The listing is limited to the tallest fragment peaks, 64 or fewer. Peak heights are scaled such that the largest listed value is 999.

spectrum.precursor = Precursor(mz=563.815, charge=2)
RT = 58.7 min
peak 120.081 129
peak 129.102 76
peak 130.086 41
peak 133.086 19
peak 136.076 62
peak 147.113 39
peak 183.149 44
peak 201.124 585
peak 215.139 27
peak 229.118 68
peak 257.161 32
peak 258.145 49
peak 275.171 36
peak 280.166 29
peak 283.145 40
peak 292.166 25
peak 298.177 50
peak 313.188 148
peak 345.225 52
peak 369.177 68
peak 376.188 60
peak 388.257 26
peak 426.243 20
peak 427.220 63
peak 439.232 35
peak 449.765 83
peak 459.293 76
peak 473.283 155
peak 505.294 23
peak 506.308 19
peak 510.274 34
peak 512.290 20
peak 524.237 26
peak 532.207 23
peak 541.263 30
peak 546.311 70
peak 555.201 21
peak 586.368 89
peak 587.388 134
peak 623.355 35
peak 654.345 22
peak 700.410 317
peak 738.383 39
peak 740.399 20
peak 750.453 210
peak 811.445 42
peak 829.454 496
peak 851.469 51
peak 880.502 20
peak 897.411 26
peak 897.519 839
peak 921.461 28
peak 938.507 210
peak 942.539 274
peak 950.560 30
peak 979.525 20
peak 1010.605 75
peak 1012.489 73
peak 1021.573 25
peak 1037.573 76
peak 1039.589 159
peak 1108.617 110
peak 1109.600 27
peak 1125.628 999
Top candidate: SPIENIQRVA
Confidence: confident
Formula: C48H83N15O16
Theoretical neutral mass: 1125.6142 Da
Cleavages seen: 9 of 9
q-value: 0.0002
From protein: Catenin beta-1 (CTNNB1, P35222)
Protein positions: 605-614
Protein's organism: Homo sapiens
Labelled peaks:
280.166 → b3-H2O
298.177 → b3
345.225 → y3
427.220 → b4
473.283 → y4
524.237 → b5-NH3
541.263 → b5
586.368 → y5
654.345 → b6
700.410 → y6
811.445 → y7-H2O
829.454 → y7
938.507 → b8
942.539 → y8
1021.573 → y9-H2O
1037.573 → b9
1039.589 → y9

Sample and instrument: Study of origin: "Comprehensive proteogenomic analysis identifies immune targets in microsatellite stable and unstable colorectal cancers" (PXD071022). In terms of species, the sample is from Homo sapiens. Keep in mind that nobody digested this sample with a protease before measuring it. Data acquired on Orbitrap Ascend.